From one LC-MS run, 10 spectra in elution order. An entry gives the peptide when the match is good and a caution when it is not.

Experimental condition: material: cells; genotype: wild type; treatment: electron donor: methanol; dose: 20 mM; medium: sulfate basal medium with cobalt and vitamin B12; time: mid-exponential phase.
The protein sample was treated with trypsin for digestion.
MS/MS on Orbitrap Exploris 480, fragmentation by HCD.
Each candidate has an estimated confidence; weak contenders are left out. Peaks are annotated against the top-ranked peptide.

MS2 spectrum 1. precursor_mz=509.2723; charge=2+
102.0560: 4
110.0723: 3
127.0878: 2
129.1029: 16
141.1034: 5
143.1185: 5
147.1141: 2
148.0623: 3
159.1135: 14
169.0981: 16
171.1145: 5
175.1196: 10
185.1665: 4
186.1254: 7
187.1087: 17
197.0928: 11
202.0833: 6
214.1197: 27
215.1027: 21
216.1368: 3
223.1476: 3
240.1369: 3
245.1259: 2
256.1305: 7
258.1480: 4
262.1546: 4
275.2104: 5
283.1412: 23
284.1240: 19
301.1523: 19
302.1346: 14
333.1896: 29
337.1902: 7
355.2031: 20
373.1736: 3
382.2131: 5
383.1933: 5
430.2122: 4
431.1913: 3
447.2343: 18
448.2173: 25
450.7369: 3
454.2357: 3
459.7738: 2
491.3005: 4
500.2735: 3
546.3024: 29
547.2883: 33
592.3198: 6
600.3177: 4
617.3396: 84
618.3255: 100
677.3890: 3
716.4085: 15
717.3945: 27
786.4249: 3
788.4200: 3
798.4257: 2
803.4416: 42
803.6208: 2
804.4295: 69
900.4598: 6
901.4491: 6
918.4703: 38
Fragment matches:
y1 +R	175.1196
y2 +S	262.1546
y3 +A	333.1896
y4 +N[Deamidated]	448.2173
y5 +V	547.2883
y6 +A	618.3255
y7 +V	717.3945
y8 +S	804.4295
y9 +N	918.4703
b2 +VN	214.1197
b3 +S	301.1523
y2-NH3	245.1259
y4-H2O	430.2122
y4-NH3	431.1913
y6-H2O	600.3177
y8-H2O	786.4249
y9-H2O	900.4598
y9-NH3	901.4491
y9-H2O++	450.7369
b2-NH3	197.0928
b3-H2O	283.1412
b3-NH3	284.1240
b4-H2O	382.2131
b4-NH3	383.1933
b5-NH3	454.2357
a2	186.1254
p-H2O++	500.2735
internal-VA-CO	143.1185
internal-SV-CO	159.1135
internal-SV-H2O	169.0981
internal-VA	171.1145
internal-SV	187.1087
internal-NS	202.0833
internal-VN[Deamidated]	215.1027
internal-SVA-H2O	240.1369
internal-SVA	258.1480
internal-VN[Deamidated]AS	373.1736
Candidates:
#1 VNSVAVN[Deamidated]ASR 90%

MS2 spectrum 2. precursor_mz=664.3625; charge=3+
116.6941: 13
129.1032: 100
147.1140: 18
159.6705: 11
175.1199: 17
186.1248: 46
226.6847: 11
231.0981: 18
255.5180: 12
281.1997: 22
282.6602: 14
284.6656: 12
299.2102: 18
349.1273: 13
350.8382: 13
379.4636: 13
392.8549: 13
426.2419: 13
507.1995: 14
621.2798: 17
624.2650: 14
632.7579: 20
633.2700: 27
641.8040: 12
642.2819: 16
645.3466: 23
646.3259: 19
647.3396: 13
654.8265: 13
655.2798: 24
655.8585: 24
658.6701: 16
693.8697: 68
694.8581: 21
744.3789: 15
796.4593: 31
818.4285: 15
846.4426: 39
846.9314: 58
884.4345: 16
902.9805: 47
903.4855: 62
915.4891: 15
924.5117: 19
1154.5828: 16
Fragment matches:
y1 +R	175.1199
y8	924.5117
y11++ +HDI	645.3466
y12++ +P	693.8697
y15++ +GFT	846.4426
y16++ +L	902.9805
b2 +GK	186.1248
b3 +L	299.2102
b3-H2O	281.1997
y16++ isotope	903.4855
Candidates:
#1 GKLGFTPHDIQGKEHVAR with an M+1 precursor 90%

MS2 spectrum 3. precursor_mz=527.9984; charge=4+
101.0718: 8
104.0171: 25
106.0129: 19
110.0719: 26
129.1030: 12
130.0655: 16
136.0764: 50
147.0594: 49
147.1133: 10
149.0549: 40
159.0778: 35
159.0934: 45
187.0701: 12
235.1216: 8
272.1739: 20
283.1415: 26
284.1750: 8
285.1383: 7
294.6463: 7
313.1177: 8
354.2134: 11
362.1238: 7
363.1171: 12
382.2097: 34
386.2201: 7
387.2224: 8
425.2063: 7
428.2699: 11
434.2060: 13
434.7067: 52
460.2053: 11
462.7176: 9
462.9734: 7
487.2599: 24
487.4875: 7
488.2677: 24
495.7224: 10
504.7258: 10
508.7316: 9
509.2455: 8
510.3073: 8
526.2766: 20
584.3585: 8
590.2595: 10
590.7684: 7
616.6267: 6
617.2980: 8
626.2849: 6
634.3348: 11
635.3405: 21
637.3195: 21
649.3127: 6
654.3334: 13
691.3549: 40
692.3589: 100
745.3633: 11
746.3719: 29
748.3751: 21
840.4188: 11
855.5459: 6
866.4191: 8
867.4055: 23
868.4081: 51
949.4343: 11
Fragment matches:
y1 +K	147.1133
y2 +H	284.1750
y4 +NQ	526.2766
y5 +Q	654.3334
y6 +W	840.4188
y15+++	616.6267
y15++++	462.7176
y1-H2O	129.1030
y4-NH3	509.2455
y5-NH3	637.3195
b10-H2O++	590.2595
imm(Q)	101.0718
imm(H)	110.0719
imm(Y)	136.0764
imm(W)	159.0934
Candidates:
#1 YPHFHGHYGTAWQNQHK with an M+1 precursor 90%

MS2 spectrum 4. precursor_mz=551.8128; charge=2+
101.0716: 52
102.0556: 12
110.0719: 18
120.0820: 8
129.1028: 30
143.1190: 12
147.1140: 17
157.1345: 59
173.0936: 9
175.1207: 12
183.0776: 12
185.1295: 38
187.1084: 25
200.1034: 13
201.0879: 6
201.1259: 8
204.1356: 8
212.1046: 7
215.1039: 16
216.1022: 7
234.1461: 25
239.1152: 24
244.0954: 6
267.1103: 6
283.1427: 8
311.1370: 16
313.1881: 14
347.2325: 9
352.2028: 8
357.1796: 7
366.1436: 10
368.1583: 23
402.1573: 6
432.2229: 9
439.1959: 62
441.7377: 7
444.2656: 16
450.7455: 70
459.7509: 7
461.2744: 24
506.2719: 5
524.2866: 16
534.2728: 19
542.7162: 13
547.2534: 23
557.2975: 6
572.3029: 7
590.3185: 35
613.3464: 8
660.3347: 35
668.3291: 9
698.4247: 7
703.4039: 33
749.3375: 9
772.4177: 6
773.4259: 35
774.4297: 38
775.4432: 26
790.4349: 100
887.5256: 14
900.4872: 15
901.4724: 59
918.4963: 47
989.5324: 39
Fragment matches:
y1 +K	147.1140
y2 +S	234.1461
y3 +L	347.2325
y4 +N	461.2744
y5 +E	590.3185
y6 +L	703.4039
y6++	352.2028
y7 +S	790.4349
y8 +Q	918.4963
y8++	459.7509
y9 +A	989.5324
b2 +LA	185.1295
b3 +Q	313.1881
y1-H2O	129.1028
y5-H2O	572.3029
y7-H2O	772.4177
y8-H2O	900.4872
y8-NH3	901.4724
y8-H2O++	450.7455
a2	157.1345
internal-AQ	200.1034
internal-SL	201.1259
internal-EN	244.0954
internal-LEN	357.1796
imm(Q)	101.0716
imm(E)	102.0556
Candidates:
#1 LAQSLENLSK 99%

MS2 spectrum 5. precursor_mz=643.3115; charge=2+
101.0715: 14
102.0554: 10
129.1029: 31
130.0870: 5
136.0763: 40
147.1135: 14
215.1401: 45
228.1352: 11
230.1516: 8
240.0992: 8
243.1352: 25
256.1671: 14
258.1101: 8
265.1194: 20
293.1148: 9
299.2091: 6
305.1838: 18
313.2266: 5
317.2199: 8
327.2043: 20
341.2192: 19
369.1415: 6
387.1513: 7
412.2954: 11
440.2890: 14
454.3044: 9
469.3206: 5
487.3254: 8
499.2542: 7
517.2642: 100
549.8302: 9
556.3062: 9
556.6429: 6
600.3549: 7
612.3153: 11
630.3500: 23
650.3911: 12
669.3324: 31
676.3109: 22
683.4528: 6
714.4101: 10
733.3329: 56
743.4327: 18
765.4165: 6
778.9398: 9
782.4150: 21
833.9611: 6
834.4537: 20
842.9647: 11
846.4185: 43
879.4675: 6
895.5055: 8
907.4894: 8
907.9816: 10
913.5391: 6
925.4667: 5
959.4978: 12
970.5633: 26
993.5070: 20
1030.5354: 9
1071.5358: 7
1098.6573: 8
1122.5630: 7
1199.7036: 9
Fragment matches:
y1 +K	147.1135
y3 +GL	317.2199
y5 +GI	487.3254
y6 +Y	650.3911
y7 +D	765.4165
y8 +N	879.4675
y9 +N	993.5070
b2 +YE	293.1148
y1-H2O	129.1029
y1-NH3	130.0870
y3-H2O	299.2091
y4-H2O	412.2954
a2	265.1194
imm(E)	102.0554
imm(Y)	136.0763
Candidates:
#1 YENNDYGIGLK 99%

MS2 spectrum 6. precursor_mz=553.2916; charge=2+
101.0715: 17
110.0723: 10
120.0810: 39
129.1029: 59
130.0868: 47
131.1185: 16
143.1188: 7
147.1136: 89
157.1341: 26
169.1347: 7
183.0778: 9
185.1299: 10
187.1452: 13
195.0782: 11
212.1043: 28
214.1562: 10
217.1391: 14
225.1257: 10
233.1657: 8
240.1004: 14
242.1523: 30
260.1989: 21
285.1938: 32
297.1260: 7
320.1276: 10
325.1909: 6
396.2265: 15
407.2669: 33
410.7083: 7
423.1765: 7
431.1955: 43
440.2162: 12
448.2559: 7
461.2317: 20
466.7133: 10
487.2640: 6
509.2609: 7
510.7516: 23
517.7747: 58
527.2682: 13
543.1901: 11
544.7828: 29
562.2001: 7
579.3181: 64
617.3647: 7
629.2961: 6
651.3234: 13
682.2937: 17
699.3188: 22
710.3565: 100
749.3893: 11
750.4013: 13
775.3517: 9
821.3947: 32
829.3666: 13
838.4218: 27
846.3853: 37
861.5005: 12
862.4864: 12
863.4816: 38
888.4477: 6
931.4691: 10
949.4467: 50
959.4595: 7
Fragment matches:
y1 +K	147.1136
y2 +L	260.1989
y3 +F	407.2669
y5 +GD	579.3181
y6 +M	710.3565
y7 +Q	838.4218
y8++ +T[Dehydrated]	461.2317
y9++ +L	517.7747
b2 +AL	185.1299
b4 +T[Dehydrated]Q	396.2265
b5 +M	527.2682
b7 +GD	699.3188
b8 +F	846.3853
y1-H2O	129.1029
y1-NH3	130.0868
y7-NH3	821.3947
y7-H2O++	410.7083
b5-H2O	509.2609
b7-NH3	682.2937
b8-NH3	829.3666
a2	157.1341
p-NH3++	544.7828
internal-T[Dehydrated]Q	212.1043
internal-GDF	320.1276
internal-LT[Dehydrated]Q	325.1909
imm(Q)	101.0715
imm(F)	120.0810
Candidates:
#1 ALT[Dehydrated]QMGDFLK 90%

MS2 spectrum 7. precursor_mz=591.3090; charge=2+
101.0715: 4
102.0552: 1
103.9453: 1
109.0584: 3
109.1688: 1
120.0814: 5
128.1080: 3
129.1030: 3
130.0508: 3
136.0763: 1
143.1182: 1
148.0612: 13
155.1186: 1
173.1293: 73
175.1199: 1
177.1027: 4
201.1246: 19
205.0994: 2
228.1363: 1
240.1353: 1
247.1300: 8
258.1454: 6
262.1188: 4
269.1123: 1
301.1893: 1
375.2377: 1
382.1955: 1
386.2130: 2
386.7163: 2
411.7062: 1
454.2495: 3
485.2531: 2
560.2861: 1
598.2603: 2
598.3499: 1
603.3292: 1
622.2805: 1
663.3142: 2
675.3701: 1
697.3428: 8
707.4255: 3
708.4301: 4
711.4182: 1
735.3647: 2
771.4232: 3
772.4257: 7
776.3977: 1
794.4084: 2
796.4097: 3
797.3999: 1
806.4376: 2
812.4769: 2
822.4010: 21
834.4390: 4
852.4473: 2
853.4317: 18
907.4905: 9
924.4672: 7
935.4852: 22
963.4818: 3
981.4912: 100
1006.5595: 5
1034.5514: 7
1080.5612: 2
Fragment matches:
y1 +E	148.0612
y2 +V	247.1300
y6	697.3428
y7 +V	796.4097
y8 +G	853.4317
y9 +A	924.4672
y10 +G	981.4912
y11 +V	1080.5612
b2 +TV	201.1246
b3 +G	258.1454
b9	822.4010
b10 +I	935.4852
b11 +V	1034.5514
y1-H2O	130.0508
y10-H2O	963.4818
b3-H2O	240.1353
a2	173.1293
a9	794.4084
a10	907.4905
a11	1006.5595
internal-VGA	228.1363
imm(E)	102.0552
Candidates:
#1 TVGAGVVSEIVE and a sodium ion in place of a proton (+21.982 Da), position not fixed by the fragments 90%

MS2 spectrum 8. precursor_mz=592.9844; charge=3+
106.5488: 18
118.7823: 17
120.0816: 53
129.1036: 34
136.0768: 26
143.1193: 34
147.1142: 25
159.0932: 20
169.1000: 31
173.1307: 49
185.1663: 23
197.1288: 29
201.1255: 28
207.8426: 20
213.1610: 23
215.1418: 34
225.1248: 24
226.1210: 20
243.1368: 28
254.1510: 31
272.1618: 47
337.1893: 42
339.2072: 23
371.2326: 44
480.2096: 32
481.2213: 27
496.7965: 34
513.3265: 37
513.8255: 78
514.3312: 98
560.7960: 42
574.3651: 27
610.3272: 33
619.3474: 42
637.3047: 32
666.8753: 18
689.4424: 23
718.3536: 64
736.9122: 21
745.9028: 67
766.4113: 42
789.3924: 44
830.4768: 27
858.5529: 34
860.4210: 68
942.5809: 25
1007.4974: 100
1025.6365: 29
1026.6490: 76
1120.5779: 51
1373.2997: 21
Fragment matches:
y1 +K	147.1142
y6	718.3536
y7 +A	789.3924
y8 +A	860.4210
y9 +F	1007.4974
y10 +I	1120.5779
y10++	560.7960
y11++ +V	610.3272
y12++ +I	666.8753
y14++ +GT	745.9028
y1-H2O	129.1036
y14-H2O++	736.9122
internal-LGT-H2O	254.1510
internal-LGT	272.1618
internal-GTIV	371.2326
imm(F)	120.0816
Candidates:
#1 DGLGTIVIFAAGNDREK with an M+1 precursor 99%

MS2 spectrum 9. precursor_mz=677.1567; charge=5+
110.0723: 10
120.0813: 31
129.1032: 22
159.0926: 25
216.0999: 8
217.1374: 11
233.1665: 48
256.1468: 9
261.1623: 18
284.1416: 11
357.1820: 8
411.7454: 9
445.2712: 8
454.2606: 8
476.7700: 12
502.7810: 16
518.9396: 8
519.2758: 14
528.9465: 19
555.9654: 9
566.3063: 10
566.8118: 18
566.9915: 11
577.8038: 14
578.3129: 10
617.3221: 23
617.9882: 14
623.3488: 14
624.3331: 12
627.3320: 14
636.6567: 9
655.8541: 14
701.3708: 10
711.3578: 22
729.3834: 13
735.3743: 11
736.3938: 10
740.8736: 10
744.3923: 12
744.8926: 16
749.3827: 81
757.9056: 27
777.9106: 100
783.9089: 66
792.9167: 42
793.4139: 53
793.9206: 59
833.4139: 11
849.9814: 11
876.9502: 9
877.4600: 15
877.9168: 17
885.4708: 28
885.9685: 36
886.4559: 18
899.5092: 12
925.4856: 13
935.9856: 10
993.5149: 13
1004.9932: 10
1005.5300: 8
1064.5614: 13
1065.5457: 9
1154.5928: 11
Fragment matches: no assignments
Candidates: not identified

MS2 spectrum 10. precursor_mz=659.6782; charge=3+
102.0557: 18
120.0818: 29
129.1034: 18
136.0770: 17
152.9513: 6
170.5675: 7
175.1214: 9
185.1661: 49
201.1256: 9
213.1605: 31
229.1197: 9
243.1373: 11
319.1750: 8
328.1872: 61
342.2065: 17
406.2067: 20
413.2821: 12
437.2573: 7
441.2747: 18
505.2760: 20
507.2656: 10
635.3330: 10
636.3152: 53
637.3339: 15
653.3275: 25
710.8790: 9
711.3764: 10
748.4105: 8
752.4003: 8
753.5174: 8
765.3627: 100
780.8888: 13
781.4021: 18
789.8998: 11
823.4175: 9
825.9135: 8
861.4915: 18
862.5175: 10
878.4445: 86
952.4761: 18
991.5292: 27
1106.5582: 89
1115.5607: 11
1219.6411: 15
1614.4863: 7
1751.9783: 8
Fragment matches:
y1 +R	175.1214
y3 +YV	437.2573
y5 +TD	653.3275
y6 +V	752.4003
y7 +A	823.4175
y8 +E	952.4761
b4	507.2656
b5 +Q	635.3330
b6 +L	748.4105
b7 +L	861.4915
imm(E)	102.0557
imm(Y)	136.0770
Candidates:
#1 HQLQQLLYEAVTDYVR with an M+1 precursor 85%